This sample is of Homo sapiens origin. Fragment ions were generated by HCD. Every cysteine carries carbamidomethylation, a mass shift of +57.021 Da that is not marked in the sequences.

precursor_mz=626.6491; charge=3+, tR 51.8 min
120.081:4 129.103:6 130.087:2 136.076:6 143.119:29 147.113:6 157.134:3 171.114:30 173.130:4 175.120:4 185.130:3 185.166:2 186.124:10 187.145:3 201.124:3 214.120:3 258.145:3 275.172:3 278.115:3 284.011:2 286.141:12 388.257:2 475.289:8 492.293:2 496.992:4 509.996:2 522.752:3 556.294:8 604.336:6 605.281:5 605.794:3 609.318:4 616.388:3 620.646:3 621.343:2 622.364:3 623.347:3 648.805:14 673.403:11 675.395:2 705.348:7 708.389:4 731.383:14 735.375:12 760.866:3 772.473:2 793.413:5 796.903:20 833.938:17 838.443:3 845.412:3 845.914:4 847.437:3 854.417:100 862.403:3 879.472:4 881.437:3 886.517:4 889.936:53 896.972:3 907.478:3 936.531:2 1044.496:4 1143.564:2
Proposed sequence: VADMSRPWTVMESLQK
Match confidence: confident
Precursor error: +4.2 ppm | Intensity explained: 65% | Cleavages seen: 11 of 15 | Organism: Homo sapiens | Measured neutral mass: 1876.925 Da | Stretches of unproven order: S5-T9
Assignments:
120.081 4 ?
129.103 6 y1-H2O
130.087 2 y1-NH3
136.076 6 ?
143.119 29 a2
147.113 6 y1
157.134 3 ?
171.114 30 b2
173.130 4 int. TV-CO
175.120 4 ?
185.130 3 ?
185.166 2 ?
186.124 10 ?
187.145 3 ?
201.124 3 int. TV
214.120 3 ?
258.145 3 a3
275.172 3 y2
278.115 3 ?
284.011 2 ?
286.141 12 b3
388.257 2 y3
475.289 8 y4
492.293 2 ?
496.992 4 ?
509.996 2 ?
522.752 3 b9++
556.294 8 ?
604.336 6 y5
605.281 5 ?
605.794 3 ?
609.318 4 ?
616.388 3 ?
620.646 3 parent-H2O+++
621.343 2 ?
622.364 3 ?
623.347 3 ?
648.805 14 ?
673.403 11 ?
675.395 2 ?
705.348 7 ?
708.389 4 ?
731.383 14 y12++
735.375 12 y6
760.866 3 ?
772.473 2 ?
793.413 5 ?
796.903 20 y13++
833.938 17 ?
838.443 3 ?
845.412 3 y14-H2O++
845.914 4 y14-H2O++ iso1
847.437 3 ?
854.417 100 y14++
862.403 3 ?
879.472 4 ?
881.437 3 ?
886.517 4 ?
889.936 53 y15++
896.972 3 ?
907.478 3 ?
936.531 2 ?
1044.496 4 b9
1143.564 2 b10